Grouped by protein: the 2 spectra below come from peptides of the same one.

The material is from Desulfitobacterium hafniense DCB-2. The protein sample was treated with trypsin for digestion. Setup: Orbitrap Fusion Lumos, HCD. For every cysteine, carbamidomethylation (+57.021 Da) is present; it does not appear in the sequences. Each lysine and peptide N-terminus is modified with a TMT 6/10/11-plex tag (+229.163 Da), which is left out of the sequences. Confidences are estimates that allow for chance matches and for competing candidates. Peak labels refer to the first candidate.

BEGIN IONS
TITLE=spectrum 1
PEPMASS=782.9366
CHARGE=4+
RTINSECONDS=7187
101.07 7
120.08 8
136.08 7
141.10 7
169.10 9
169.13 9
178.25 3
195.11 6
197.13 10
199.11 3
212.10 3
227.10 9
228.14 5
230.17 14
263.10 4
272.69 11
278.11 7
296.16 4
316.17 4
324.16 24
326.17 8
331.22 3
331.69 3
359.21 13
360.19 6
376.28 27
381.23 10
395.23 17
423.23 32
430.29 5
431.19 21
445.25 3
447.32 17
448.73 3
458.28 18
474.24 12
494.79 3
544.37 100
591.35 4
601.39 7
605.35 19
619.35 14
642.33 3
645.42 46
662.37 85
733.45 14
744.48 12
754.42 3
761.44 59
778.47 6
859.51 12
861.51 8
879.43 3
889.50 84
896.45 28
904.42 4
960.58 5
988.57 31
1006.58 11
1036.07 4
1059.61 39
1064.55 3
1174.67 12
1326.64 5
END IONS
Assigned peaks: 376.28 [y1]; 447.32 [y2]; 544.37 [y3]; 272.69 [y3^2]; 645.42 [y4]; 744.48 [y5]; 859.51 [y6]; 1006.58 [y7]; 1174.67 [y9]; 359.21 [b1]; 458.28 [b2]; 605.35 [b3]; 662.37 [b4]; 761.44 [b5]; 889.50 [b6]; 988.57 [b7]; 1059.61 [b8]; 494.79 [y7-H2O^2]; 331.22 [a1]; 430.29 [a2]; 733.45 [a5]; 861.51 [a6]; 960.58 [a7]; 141.10 [int(AP-CO)]; 169.10 [int(AP)]; 169.13 [int(VP-CO)]; 195.11 [int(PP)]; 197.13 [int(VP)]; 199.11 [int(TP)]; 212.10 [int(NP)]; 227.10 [int(PE)]; 228.14 [int(VQ)]; 263.10 [int(FD)]; 278.11 [int(YN)]; 316.17 [int(PAF)]; 324.16 [int(PPE)]; 326.17 [int(PEV)]; 360.19 [int(PVY)]; 423.23 [int(PPEV)]; 431.19 [int(PAFD)]; 474.24 [int(PVYN)]; 619.35 [int(PPEVPV)]; 642.33 [int(PVYNPA)]; 101.07 [imm Q]; 120.08 [imm F]; 136.08 [imm Y]; 230.17 [whole tag]
Shortlist:
- EVFGVQVAPPEVPVYNPAFDVTPAK (prob. 99%)

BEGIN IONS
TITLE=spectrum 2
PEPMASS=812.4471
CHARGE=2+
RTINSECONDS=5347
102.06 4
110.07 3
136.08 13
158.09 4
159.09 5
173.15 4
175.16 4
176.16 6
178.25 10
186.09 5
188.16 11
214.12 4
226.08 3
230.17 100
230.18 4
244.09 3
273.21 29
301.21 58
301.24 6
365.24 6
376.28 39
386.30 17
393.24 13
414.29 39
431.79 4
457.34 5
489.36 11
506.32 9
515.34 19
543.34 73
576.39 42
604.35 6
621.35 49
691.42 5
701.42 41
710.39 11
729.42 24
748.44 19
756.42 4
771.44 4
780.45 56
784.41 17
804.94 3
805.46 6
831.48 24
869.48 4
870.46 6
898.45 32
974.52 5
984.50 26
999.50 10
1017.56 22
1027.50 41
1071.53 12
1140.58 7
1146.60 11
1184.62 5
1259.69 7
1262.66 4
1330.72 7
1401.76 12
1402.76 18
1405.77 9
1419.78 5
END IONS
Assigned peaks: 376.28 [y1]; 489.36 [y2]; 576.39 [y3]; 691.42 [y4]; 748.44 [y5]; 301.21 [b1]; 414.29 [b2]; 543.34 [b3]; 729.42 [b4]; 831.48 [y6-CH4SO]; 1017.56 [y7-CH4SO]; 1146.60 [y8-CH4SO]; 1259.69 [y9-CH4SO]; 869.48 [b6-CH4SO]; 984.50 [b7-CH4SO]; 1071.53 [b8-CH4SO]; 1184.62 [b9-CH4SO]; 273.21 [a1]; 386.30 [a2]; 515.34 [a3]; 701.42 [a4]; 780.45 [p-CH4SO^2]; 102.06 [imm E]; 159.09 [imm W]; 230.17 [whole tag]
Shortlist:
- ALEWM[Oxidation]GDSLK (prob. 99%)
Likely co-fragmented peptide: YIDYNEIVNAGSTGTPDTEDEKK/4 at m/z 812.42, with 506.32 [b2]; 621.35 [b3]; 784.41 [b4]; 898.45 [b5]; 1027.50 [b6]; 1140.58 [b7]; 1419.78 [y8]

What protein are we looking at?
Methylthioribose-1-phosphate isomerase (mtnA, B8FRM1).

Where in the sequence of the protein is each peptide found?
ALEWMGDSLK (3-12), EVFGVQVAPPEVPVYNPAFDVTPAK (294-318).

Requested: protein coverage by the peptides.
In residues: 35 of 345, or 10%.